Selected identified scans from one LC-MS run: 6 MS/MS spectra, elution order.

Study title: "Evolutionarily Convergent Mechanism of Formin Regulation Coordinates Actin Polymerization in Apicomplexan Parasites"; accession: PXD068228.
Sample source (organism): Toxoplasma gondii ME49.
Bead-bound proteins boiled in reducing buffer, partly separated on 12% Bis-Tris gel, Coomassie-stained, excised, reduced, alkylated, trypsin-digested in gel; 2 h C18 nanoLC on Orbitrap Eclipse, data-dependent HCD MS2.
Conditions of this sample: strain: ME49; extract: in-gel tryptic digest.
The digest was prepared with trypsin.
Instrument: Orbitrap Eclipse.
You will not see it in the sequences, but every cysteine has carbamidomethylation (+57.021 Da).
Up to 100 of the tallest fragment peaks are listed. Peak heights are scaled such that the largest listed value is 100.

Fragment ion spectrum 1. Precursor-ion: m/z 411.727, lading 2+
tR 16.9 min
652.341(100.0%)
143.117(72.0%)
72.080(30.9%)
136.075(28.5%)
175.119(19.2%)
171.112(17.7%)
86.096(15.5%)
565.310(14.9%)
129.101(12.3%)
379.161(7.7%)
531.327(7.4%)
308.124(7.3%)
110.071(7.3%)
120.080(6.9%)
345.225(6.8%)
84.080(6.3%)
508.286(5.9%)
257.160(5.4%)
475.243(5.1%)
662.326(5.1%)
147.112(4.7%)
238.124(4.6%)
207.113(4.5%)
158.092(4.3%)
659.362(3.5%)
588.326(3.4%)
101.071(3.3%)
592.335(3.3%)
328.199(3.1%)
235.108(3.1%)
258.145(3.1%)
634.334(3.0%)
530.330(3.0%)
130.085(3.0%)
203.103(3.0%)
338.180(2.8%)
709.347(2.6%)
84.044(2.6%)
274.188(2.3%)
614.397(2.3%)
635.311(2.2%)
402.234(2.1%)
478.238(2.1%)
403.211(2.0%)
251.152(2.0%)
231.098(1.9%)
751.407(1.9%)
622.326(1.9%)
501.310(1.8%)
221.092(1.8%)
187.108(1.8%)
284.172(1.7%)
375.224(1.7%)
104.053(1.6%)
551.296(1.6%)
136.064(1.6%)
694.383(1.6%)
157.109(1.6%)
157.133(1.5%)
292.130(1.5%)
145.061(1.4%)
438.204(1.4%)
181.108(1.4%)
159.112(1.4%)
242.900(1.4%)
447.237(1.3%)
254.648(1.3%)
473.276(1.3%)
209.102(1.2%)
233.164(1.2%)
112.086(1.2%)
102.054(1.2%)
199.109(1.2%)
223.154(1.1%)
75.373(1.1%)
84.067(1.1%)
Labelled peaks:
mz,ion
72.080,Imm-V
112.086,Imm-R-NH3
136.075,Imm-Y
143.117,a2
145.061,internal SG
157.109,y1-H2O
158.092,y1-NH3
159.112,internal VS-CO
171.112,b2
175.119,y1
187.108,internal VS
207.113,internal YA-CO
221.092,internal GY
235.108,internal YA
254.648,y4(2+)
257.160,y2-NH3
258.145,b3
274.188,y2
292.130,internal GYA
308.124,internal SGY
328.199,y3-NH3
345.225,y3
379.161,internal SGYA
403.211,p-NH3(2+)
508.286,y4
565.310,y5
634.334,y6-H2O
635.311,y6-NH3
652.341,y6
751.407,y7
Peptide: AVSGYAVR - high, 99%
Chemical formula: C36H59N11O11; Theoretical neutral mass: 821.4396 Da; Bond coverage: 7 of 7; Species: Toxoplasma gondii; Stretches of unproven order: none

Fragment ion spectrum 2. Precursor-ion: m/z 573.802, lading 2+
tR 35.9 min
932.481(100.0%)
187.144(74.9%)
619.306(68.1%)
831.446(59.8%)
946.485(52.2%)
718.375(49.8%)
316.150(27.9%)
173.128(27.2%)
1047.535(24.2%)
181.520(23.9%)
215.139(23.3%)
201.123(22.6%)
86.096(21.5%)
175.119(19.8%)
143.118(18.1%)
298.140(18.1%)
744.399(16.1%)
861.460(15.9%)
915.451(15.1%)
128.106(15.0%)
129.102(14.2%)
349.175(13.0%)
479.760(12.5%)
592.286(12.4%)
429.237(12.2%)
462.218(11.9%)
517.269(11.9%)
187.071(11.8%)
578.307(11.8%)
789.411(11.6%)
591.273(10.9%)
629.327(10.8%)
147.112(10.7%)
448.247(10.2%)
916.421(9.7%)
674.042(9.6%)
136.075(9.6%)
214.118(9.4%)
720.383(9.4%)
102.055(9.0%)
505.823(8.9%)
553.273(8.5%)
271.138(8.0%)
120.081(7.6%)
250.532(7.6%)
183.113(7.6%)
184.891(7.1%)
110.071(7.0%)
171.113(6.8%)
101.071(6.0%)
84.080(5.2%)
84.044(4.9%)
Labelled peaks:
mz,ion
84.080,Imm-K-NH3
86.096,Imm-L/I
129.102,y1-H2O
147.112,y1
173.128,a2
183.113,b2-H2O
201.123,b2
214.118,internal NV
271.138,internal VGN
298.140,b3-H2O
316.150,b3
349.175,y3
429.237,b4
448.247,y4
619.306,y6
718.375,y7
831.446,y8
946.485,y9
1047.535,y10
Peptide: VTDLVGNVSDK - high, 99%
Chemical formula: C48H83N13O19; Theoretical neutral mass: 1145.5928 Da; Bond coverage: 8 of 10; Species: Toxoplasma gondii; Stretches of unproven order: G6-N7, S9-D10

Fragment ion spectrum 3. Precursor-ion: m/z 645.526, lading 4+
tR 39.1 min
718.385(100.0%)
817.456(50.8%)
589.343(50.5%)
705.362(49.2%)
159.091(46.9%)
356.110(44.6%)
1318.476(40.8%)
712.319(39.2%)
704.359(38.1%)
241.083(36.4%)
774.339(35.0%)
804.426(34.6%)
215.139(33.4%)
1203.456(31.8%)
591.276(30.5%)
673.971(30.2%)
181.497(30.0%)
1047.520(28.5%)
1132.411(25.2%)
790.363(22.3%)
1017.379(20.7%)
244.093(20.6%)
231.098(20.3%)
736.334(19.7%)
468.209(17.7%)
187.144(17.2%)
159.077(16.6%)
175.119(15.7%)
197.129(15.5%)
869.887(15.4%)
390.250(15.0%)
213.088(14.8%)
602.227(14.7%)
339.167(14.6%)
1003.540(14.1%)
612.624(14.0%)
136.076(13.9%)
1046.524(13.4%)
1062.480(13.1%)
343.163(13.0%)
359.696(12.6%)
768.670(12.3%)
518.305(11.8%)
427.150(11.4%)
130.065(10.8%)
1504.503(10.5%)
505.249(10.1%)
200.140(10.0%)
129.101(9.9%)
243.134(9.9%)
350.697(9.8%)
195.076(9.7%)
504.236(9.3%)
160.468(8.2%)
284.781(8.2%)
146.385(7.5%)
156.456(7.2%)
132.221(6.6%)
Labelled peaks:
mz,ion
159.091,Imm-W
175.119,y1
231.098,a2
241.083,b2-H2O
244.093,internal DAG
350.697,y6-H2O(2+)
356.110,b3-H2O
359.696,y6(2+)
390.250,y3
427.150,b4-H2O
518.305,y4
589.343,y5
673.971,y17(3+)
712.319,y18(3+)
718.385,y6
774.339,y20(3+)
817.456,y7
1003.540,y8
Peptide: EEDADAGRDEEEDDWVEAQSKR - fairly high, 90%
Chemical formula: C103H155N31O47; Theoretical neutral mass: 2578.0692 Da; Bond coverage: 10 of 21; Species: Toxoplasma gondii; Stretches of unproven order: D3-A4, A6-D14, S20-K21

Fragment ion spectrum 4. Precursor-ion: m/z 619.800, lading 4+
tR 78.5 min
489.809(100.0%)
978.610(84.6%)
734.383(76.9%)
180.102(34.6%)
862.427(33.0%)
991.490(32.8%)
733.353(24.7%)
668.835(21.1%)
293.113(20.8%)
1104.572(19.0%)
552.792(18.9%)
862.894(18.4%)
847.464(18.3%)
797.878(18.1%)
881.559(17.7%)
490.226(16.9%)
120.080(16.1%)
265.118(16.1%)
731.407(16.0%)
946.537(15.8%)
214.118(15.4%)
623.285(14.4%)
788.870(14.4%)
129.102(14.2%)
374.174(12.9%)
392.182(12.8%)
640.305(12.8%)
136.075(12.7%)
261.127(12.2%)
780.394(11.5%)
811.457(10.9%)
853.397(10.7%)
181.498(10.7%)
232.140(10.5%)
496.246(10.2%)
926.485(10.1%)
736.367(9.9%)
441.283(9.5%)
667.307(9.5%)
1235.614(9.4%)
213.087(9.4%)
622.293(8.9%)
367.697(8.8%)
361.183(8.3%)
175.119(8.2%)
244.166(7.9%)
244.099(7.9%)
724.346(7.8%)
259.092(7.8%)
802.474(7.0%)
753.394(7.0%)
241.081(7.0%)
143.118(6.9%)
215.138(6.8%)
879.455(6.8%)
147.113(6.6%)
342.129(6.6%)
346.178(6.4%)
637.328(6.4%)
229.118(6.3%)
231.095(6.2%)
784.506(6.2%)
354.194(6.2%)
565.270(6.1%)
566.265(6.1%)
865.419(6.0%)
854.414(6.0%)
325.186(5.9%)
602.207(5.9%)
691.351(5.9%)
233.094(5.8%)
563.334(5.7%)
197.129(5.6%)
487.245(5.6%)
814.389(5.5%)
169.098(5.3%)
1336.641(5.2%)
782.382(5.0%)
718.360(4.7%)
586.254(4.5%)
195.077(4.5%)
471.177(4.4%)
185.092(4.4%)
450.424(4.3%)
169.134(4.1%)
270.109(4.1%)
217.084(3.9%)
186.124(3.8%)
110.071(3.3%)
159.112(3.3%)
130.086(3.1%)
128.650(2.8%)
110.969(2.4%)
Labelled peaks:
mz,ion
120.080,b2-H2O(2+)
175.119,y1
232.140,y2
270.109,internal GPD
346.178,internal TML
361.183,y3
374.174,internal MLE
487.245,y8-H2O(2+)
490.226,y4
496.246,y8(2+)
552.792,y9(2+)
565.270,b6-H2O
622.293,b7-H2O
623.285,b7-NH3
640.305,b7
668.835,y11(2+)
724.346,y12-H2O(2+)
731.407,y6
733.353,y12(2+)
736.367,b8-NH3
753.394,b8
788.870,y13-H2O(2+)
797.878,y13(2+)
853.397,y14-H2O(2+)
991.490,y8
1104.572,y9
1235.614,y10
Peptide: QKGGPDGLEEETMLEMLKEEGR - high, 99%
Chemical formula: C102H170N28O39S2; Theoretical neutral mass: 2475.1621 Da; Bond coverage: 13 of 21; Species: Toxoplasma gondii; Stretches of unproven order: Q1-G7, E15-M16, L17-K18

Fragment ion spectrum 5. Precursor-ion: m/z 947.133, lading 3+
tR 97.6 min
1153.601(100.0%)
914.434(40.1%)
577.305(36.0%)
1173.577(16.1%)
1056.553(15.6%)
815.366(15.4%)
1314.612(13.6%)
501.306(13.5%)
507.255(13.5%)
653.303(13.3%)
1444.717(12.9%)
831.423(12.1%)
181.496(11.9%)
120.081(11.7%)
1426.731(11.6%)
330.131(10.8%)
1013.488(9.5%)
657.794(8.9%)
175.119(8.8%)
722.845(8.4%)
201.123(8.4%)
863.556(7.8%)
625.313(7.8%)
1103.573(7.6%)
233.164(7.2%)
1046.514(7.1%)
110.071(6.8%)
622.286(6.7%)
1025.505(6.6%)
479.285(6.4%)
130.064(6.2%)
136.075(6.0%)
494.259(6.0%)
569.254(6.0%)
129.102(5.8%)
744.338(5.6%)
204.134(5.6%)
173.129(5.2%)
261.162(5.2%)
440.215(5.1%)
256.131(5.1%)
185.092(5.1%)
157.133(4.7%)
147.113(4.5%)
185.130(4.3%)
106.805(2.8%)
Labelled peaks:
mz,ion
110.071,Imm-H
120.081,Imm-F
129.102,y1-H2O
147.113,y1
157.133,internal LA-CO
173.129,internal TV-CO
185.092,a2
185.130,internal LA
201.123,internal TV
204.134,y2
330.131,internal VDD
501.306,y5
577.305,y11(2+)
653.303,internal PPSSHF
744.338,b7
815.366,b8
914.434,b9
1013.488,b10
1056.553,y10
1153.601,y11
1314.612,b13
1426.731,y14
Peptide: DPSM(ox)SPLAVVDDAVSSVPPSSHFPTVGK - fairly high, 85%
Chemical formula: C124H195N31O43S; Theoretical neutral mass: 2838.3746 Da; Bond coverage: 11 of 27; Species: Toxoplasma gondii; Stretches of unproven order: D1-L7, D11-A13, S15-V17, P19-F23, P24-V26

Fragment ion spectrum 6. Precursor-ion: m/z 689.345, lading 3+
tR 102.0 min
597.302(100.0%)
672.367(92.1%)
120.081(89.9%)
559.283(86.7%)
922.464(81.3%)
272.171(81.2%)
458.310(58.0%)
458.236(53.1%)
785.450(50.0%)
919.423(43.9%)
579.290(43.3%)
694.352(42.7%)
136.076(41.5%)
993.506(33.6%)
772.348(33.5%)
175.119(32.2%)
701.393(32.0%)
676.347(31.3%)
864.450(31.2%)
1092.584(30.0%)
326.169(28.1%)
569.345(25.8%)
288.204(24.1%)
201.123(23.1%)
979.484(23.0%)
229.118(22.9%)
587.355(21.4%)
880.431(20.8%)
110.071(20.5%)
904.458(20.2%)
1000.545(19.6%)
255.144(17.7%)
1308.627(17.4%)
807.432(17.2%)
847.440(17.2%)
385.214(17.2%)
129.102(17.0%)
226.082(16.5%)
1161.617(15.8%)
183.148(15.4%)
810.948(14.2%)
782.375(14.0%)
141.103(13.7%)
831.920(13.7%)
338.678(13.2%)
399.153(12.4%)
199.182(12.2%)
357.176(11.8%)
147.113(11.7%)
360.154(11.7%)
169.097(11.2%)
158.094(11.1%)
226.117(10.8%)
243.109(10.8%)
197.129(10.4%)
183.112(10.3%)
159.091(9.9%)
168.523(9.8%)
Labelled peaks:
mz,ion
120.081,Imm-F
158.094,y1-NH3
175.119,y1
201.123,a2
229.118,b2
255.144,y2-NH3
272.171,y2
357.176,b3
458.236,y4
559.283,y5
672.367,y6
772.348,b7
785.450,y7
919.423,b8
1000.545,y9
Peptide: VEQQTADFFSQLLTGEPR - high, 99%
Chemical formula: C91H140N24O31; Theoretical neutral mass: 2065.0116 Da; Bond coverage: 11 of 17; Species: Toxoplasma gondii; Stretches of unproven order: V1-E2, Q4-D7, S10-Q11, G15-E16